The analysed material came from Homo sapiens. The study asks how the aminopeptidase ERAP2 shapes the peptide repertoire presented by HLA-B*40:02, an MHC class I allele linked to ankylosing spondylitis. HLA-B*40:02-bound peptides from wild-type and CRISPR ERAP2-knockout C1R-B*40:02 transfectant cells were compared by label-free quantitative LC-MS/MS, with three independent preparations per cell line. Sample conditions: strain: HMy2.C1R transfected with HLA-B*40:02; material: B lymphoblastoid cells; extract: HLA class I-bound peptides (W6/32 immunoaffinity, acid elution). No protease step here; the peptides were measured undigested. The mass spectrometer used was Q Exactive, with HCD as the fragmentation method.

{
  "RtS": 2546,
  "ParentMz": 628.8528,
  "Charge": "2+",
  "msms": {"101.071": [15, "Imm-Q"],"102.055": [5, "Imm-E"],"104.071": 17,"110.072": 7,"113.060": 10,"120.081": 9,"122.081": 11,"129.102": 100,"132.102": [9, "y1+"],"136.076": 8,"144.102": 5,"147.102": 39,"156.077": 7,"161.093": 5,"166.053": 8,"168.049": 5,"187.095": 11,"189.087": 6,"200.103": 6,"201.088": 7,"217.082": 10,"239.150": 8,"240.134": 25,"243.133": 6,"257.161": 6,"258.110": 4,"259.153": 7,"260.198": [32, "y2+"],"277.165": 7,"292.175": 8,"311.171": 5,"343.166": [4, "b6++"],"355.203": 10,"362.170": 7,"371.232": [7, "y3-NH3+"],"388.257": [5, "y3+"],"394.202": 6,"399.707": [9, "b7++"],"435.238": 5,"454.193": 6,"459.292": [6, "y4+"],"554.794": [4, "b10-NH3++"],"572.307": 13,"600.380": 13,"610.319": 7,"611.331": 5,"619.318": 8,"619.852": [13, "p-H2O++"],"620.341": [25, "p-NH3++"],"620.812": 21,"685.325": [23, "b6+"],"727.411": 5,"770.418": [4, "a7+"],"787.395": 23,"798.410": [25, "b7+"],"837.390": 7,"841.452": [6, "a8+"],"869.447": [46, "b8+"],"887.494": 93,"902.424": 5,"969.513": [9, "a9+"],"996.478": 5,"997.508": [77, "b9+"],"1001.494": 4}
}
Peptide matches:
1. REAQAELAQKL [firm]
PTMs: none
Chemical formula: C53H93N17O18
Precursor mass error: +2.1 ppm
Share of listed intensity explained: 36%
Cleavages seen: 5 of 10
Precursor neutral mass: 1255.691 Da
Residues the ladder does not order: R1-E6